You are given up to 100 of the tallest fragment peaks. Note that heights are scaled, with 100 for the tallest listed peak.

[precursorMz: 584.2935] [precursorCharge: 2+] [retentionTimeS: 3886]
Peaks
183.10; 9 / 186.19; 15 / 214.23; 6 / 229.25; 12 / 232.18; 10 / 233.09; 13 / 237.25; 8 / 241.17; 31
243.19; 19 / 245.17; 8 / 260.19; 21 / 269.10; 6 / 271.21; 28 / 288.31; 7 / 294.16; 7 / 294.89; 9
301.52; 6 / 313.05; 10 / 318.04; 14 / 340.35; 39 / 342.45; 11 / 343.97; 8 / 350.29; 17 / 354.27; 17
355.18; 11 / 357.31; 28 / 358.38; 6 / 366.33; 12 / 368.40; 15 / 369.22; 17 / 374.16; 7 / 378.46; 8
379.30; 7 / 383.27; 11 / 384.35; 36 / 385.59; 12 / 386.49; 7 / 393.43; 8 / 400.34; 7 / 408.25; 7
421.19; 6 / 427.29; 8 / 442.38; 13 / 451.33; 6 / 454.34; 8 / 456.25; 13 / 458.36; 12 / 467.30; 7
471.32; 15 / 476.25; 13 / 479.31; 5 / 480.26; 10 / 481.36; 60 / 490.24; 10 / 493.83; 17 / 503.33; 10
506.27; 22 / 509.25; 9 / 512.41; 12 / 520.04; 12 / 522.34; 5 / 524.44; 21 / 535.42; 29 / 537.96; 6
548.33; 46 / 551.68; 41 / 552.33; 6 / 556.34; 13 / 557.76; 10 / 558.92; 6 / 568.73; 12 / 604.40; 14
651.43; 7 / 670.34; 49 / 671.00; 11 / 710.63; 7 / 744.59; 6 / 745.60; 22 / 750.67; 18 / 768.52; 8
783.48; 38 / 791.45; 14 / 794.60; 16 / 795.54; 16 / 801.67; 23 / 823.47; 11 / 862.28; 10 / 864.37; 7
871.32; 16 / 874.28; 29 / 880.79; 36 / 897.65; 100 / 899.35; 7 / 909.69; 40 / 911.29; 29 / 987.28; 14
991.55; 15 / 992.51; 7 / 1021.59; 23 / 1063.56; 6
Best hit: GGGVNINDFFK (confidence 0.99)
Modifications: none
Chemical formula: C53H78N14O16
Cleavages seen: 6 of 10
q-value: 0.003
Precursor neutral mass: 1166.572 Da
Assignments: 294.16 is y2, 556.34 is y4, 670.34 is y5, 783.48 is y6, 897.65 is y7, 271.21 is b4, 1021.59 is b10, 480.26 is b6-H2O, 243.19 is a4

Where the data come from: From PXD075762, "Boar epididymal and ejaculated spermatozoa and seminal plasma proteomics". Species: Sus scrofa domesticus. The study characterises the proteomes of boar epididymal spermatozoa, ejaculated spermatozoa and seminal plasma to identify seminal plasma proteins bound to ejaculated sperm. Pooled samples from several boars were separated by SDS-PAGE into 20 gel bands each, and each band was analysed by nanoLC-MS/MS, in technical triplicate for the sperm samples. Proteins were digested with trypsin. The peptide ions were fragmented by CID; the mass spectrometer was LTQ Orbitrap Velos. Fragment m/z values are accurate only to about 0.5.